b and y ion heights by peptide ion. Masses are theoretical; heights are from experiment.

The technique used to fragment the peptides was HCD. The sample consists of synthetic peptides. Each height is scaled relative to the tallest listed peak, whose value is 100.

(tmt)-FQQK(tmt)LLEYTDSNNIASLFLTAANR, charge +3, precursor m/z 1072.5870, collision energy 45
[175.119, 72.0] y1
[289.162, 13.0] y2
[360.199, 16.0] y3
[377.239, 67.0] b1
[431.236, 33.0] y4
[495.810, 100.0] b4²⁺
[505.297, 68.0] b2
[532.284, 32.0] y5
[552.352, 77.0] b5²⁺
[608.895, 62.0] b6²⁺
[633.356, 56.0] b3
[645.368, 30.0] y6
[673.416, 93.0] b7²⁺
[754.948, 25.0] b8²⁺
[792.436, 35.0] y7
[805.471, 23.0] b9²⁺
[862.985, 50.0] b10²⁺
[905.520, 22.0] y8
[906.501, 19.0] b11²⁺
[963.522, 13.0] b12²⁺
[990.614, 32.0] b4
[992.552, 37.0] y9
[1020.544, 21.0] b13²⁺
[1063.589, 56.0] y10
[1103.698, 20.0] b5
[1176.674, 15.0] y11
[1216.782, 11.0] b6
[1290.716, 8.0] y12
[1345.824, 11.0] b7
[1404.759, 4.0] y13
[1491.791, 16.0] y14

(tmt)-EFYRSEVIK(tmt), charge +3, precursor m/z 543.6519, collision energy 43
[359.213, 57.0] b1
[376.276, 100.0] y1
[413.226, 14.0] b4²⁺
[456.742, 3.0] b5²⁺
[489.360, 68.0] y2
[506.281, 57.0] b2
[521.264, 32.0] b6²⁺
[562.337, 4.0] y7²⁺
[570.798, 10.0] b7²⁺
[588.428, 28.0] y3
[627.340, 6.0] b8²⁺
[635.871, 14.0] y8²⁺
[669.345, 21.0] b3
[717.471, 7.0] y4
[804.503, 14.0] y5
[912.478, 2.0] b5
[1041.520, 4.0] b6
[1140.589, 2.0] b7

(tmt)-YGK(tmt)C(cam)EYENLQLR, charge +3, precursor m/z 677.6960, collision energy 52
[175.119, 100.0] y1
[288.203, 17.0] y2
[393.234, 26.0] b1
[404.260, 17.0] b3²⁺
[416.262, 9.0] y3
[450.255, 15.0] b2
[484.275, 15.0] b4²⁺
[529.346, 9.0] y4
[548.797, 39.0] b5²⁺
[630.328, 9.0] b6²⁺
[643.389, 12.0] y5
[694.850, 6.0] b7²⁺
[751.871, 3.0] b8²⁺
[772.431, 4.0] y6
[935.495, 6.0] y7
[1064.537, 2.0] y8
[1224.568, 2.0] y9

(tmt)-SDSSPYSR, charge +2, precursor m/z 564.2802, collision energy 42
[175.119, 74.0] y1
[432.229, 41.0] b2
[519.261, 21.0] b3
[522.267, 16.0] y4
[606.293, 100.0] b4
[696.331, 78.0] y6
[866.409, 16.0] b6
[953.441, 20.0] b7